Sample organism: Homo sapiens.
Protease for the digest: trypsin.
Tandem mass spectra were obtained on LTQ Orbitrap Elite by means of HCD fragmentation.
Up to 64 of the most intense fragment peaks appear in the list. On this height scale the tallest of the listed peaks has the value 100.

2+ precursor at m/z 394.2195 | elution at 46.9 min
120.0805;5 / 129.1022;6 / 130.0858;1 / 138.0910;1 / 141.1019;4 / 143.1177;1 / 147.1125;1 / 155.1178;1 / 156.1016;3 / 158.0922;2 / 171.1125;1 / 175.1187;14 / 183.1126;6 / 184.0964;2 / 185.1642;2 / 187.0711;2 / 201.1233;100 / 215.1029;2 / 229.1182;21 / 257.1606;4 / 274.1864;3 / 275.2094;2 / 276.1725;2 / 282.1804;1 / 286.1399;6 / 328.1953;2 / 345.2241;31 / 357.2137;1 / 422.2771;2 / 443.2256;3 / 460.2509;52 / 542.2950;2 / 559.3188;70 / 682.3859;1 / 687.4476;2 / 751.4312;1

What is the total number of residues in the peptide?
A total of 7 residues.

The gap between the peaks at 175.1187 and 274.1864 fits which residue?
A residue mass of 99.0684, that of valine (V), matches the observed gap of 99.0677.

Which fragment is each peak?
175.1187 (y(1) +R), 274.1864 (y(2) +V), 345.2241 (y(3) +A), 460.2509 (y(4) +D), 559.3188 (y(5) +V), 229.1182 (b(2) +DL), 158.0922 (y(1)-NH3), 257.1606 (y(2)-NH3), 328.1953 (y(3)-NH3), 443.2256 (y(4)-NH3), 542.2950 (y(5)-NH3), 201.1233 (a(2)), 143.1177 (int. AV-CO), 171.1125 (int. AV), 187.0711 (int. DA), 215.1029 (int. VD), 286.1399 (int. VDA)

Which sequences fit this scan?
DLVDAVR 0.99